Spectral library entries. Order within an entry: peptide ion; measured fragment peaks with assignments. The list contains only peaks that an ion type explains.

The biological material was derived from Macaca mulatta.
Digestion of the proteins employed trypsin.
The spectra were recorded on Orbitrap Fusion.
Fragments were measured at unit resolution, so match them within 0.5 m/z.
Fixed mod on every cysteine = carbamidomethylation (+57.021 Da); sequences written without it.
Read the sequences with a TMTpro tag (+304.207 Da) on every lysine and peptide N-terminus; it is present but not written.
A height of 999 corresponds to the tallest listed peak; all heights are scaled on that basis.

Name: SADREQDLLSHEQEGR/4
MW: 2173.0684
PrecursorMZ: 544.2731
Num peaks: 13
232.2 258 y2
489.4 714 y4
534.8 469 y9(2+)
553.8 999 b7(2+)
578.4 385 b3
610.3 457 b8(2+)
618.4 965 y5
666.9 683 b9(2+)
701.4 405 b10-H2O(2+)
710.5 739 b10(2+)
755.3 272 y6
779.0 203 b11(2+)
842.5 234 y7
Reliability: 0.99

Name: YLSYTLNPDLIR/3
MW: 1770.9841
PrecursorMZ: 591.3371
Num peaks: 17
514.3 896 b6-H2O(2+)
523.4 505 b6(2+)
552.9 65 y9(2+)
571.3 230 b7-H2O(2+)
580.4 312 b7(2+)
585.4 185 parent-H2O(3+)
613.4 999 y5
614.4 205 y5 iso1
668.4 96 b3
727.4 774 y6
728.4 204 y6 iso1
831.5 146 b4
840.5 134 y7
841.5 44 y7 iso1
914.5 76 b5-H2O
932.6 144 b5
941.6 73 y8
Reliability: 0.99

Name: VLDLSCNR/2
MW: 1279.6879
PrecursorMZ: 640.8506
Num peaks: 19
376.3 50 a1
404.3 141 b1
517.4 72 b2
519.3 17 y4-NH3
536.3 53 y4
631.4 63 y5-H2O
631.8 89 parent-H2O(2+)
649.4 999 y5
650.4 194 y5 iso1
745.5 79 b4
764.4 70 y6
814.6 21 b5-H2O
832.5 73 b5
877.5 203 y7
878.5 27 y7 iso1
974.6 20 b6-H2O
992.6 29 b6
1106.6 33 b7
1107.6 26 b7 iso1
Reliability: 0.99